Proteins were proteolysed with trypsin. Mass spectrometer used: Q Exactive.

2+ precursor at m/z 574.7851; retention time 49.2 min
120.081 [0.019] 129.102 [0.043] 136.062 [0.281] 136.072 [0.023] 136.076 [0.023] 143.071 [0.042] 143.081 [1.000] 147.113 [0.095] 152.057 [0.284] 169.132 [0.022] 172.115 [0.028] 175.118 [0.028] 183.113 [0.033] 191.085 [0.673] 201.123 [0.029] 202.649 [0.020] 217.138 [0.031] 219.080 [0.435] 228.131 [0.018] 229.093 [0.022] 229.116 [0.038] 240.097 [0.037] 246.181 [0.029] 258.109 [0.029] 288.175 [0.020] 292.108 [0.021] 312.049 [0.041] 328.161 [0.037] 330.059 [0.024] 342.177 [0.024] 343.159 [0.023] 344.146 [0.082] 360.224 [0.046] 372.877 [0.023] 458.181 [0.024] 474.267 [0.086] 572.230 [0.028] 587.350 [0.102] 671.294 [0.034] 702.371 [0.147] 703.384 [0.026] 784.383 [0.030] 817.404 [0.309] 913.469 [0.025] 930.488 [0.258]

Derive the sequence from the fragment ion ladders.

From precursor m/z 574.7851 and charge 2+, the neutral mass comes to 1147.556 Da.

Stepping through the y ions from the C-terminus, beginning from water plus a proton (19.018):
y1 147.113: +128.095 = K
y2 246.181: +99.068 = V
y3 360.224: +114.043 = N
y4 474.267: +114.043 = N
y5 587.350: +113.083 = L/I
y6 702.371: +115.021 = D
y7 817.404: +115.033 = D
y8 930.488: +113.084 = L/I
From the last y ion to the whole peptide (MH+): 218.07 = perhaps A + M(+15.99), or M + S (order unknown)

Result: (218.07 Da)LDDLNNVK, incomplete where a mass is shown. Read L as L or I.

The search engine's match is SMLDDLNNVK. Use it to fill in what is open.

218.07 Da is SM, whose residues add up to 218.073.
The peptide's calculated mass is 1147.554 Da.

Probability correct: 99%
Fragment matches: 129.102: y1-H2O, 147.113: y1, 191.085: a2, 201.123: int LD-CO, 219.080: b2, 229.093: int NN, 229.116: int LD, 246.181: y2, 328.161: int NNV, 342.177: int LNN, 343.159: int DLN, 344.146: int LDD, 360.224: y3, 474.267: y4, 587.350: y5, 702.371: y6, 817.404: y7, 913.469: y8-NH3, 930.488: y8